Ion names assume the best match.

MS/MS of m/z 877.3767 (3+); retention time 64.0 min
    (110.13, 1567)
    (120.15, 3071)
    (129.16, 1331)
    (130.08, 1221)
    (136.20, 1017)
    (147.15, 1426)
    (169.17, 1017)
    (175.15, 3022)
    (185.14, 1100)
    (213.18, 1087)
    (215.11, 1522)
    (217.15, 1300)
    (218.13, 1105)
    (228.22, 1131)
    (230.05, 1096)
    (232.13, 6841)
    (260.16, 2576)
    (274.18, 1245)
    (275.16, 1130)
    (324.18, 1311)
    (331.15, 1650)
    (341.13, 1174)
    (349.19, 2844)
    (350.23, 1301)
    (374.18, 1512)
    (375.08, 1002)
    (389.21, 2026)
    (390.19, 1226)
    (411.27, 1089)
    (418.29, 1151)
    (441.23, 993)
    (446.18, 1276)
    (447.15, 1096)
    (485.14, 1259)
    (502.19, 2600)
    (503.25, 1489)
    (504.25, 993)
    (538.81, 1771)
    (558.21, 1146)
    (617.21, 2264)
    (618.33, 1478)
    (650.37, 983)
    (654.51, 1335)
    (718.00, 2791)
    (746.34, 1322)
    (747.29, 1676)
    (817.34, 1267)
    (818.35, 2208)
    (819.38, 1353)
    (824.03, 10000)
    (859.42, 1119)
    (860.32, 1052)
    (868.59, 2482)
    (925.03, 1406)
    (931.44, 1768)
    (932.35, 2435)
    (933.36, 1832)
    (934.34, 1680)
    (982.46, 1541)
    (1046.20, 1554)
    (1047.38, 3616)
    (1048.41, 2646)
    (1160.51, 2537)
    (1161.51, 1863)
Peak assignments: y(14)^2 = 824.03, y(2) = 232.13, y(1) = 175.15, y(12)^2 = 718.00, b(2) = 260.16, y(16)^3 = 617.21, b(3) = 389.21, y(17)^2 = 982.46, y(2)-NH3 = 215.11, y(16)^2 = 925.03, imm(Y) = 136.20, y(11)^3 = 441.23
Call: C(cam)VEYDDSDPDNEDAIRPYMIGR
Conf.: secure
PTMs: carbamidomethylation on C1; Calculated monoisotopic mass: 2629.1061 Da; Error: +0.8 ppm; Share of listed intensity explained: 31%; Bonds covered: 9 of 21; Protein's organism: Salmonella phage; Measured neutral mass: 2629.108 Da; Order not shown by the fragments: C1-V2, Y4-D5, S7-D8, P9-D10, E12-I20

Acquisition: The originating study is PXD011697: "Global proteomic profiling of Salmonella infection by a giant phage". organism=Salmonella phage SPN3US. Sample conditions: material: cells; medium: M9CA medium with glucose. The protein sample was treated with trypsin for digestion. The instrument in this experiment was Orbitrap Fusion Lumos. Expect fragment mass errors of up to 0.5 m/z.